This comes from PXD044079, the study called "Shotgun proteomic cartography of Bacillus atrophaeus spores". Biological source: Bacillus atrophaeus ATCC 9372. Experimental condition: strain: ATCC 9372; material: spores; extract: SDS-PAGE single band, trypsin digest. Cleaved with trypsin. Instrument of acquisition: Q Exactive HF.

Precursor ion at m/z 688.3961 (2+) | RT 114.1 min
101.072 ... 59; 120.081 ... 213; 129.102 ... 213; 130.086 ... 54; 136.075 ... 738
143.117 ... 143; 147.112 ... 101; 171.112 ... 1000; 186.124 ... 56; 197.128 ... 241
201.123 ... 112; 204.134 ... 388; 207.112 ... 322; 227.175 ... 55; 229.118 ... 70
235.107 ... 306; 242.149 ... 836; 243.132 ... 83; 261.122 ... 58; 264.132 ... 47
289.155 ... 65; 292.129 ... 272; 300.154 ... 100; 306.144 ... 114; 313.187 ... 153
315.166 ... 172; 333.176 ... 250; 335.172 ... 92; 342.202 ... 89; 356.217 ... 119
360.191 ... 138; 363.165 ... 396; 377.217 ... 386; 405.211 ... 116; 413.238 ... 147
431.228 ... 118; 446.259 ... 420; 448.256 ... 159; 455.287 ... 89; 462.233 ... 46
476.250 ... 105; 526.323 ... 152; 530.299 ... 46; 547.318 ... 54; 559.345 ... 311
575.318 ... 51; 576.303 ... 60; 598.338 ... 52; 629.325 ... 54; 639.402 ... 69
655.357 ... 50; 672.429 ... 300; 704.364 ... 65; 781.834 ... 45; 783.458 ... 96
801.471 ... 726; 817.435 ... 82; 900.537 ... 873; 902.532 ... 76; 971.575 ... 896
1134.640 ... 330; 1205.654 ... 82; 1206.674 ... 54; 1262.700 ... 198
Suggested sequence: LGAYAVELLLEGK
Est. probability: 0.99
Could also be: none close
Formula: C64H106N14O19
Calculated monoisotopic mass: 1374.7759 Da
Matched intensity: 85%
Backbone bonds with an ion: 12 of 12
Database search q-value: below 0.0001
Source protein: ATP-dependent 6-phosphofructokinase (pfkA, A0ABM5LZW5)
Species: Bacillus atrophaeus
Observed mass: 1374.778 Da
Residues the ladder does not order: none
Matched peaks:
101.072 ... 59 unknown; 120.081 ... 213 unknown; 129.102 ... 213 y1-18; 130.086 ... 54 y1-17; 136.075 ... 738 imm(Y)
143.117 ... 143 a2; 147.112 ... 101 y1; 171.112 ... 1000 b2; 186.124 ... 56 y2-18; 197.128 ... 241 unknown
201.123 ... 112 int(VE-28); 204.134 ... 388 y2; 207.112 ... 322 int(AY-28); 227.175 ... 55 int(LL); 229.118 ... 70 int(VE)
235.107 ... 306 int(AY); 242.149 ... 836 b3; 243.132 ... 83 int(EL); 261.122 ... 58 unknown; 264.132 ... 47 unknown
289.155 ... 65 unknown; 292.129 ... 272 int(GAY); 300.154 ... 100 int(AVE); 306.144 ... 114 int(AYA); 313.187 ... 153 unknown
315.166 ... 172 y3-18; 333.176 ... 250 y3; 335.172 ... 92 unknown; 342.202 ... 89 int(VEL); 356.217 ... 119 int(ELL)
360.191 ... 138 unknown; 363.165 ... 396 int(GAYA); 377.217 ... 386 a4; 405.211 ... 116 b4; 413.238 ... 147 int(AVEL)
431.228 ... 118 unknown; 446.259 ... 420 y4; 448.256 ... 159 a5; 455.287 ... 89 int(VELL); 462.233 ... 46 unknown
476.250 ... 105 b5; 526.323 ... 152 unknown; 530.299 ... 46 unknown; 547.318 ... 54 unknown; 559.345 ... 311 y5
575.318 ... 51 b6; 576.303 ... 60 unknown; 598.338 ... 52 unknown; 629.325 ... 54 unknown; 639.402 ... 69 unknown
655.357 ... 50 unknown; 672.429 ... 300 y6; 704.364 ... 65 b7; 781.834 ... 45 unknown; 783.458 ... 96 y7-18
801.471 ... 726 y7; 817.435 ... 82 b8; 900.537 ... 873 y8; 902.532 ... 76 unknown; 971.575 ... 896 y9
1134.640 ... 330 y10; 1205.654 ... 82 unknown; 1206.674 ... 54 unknown; 1262.700 ... 198 y12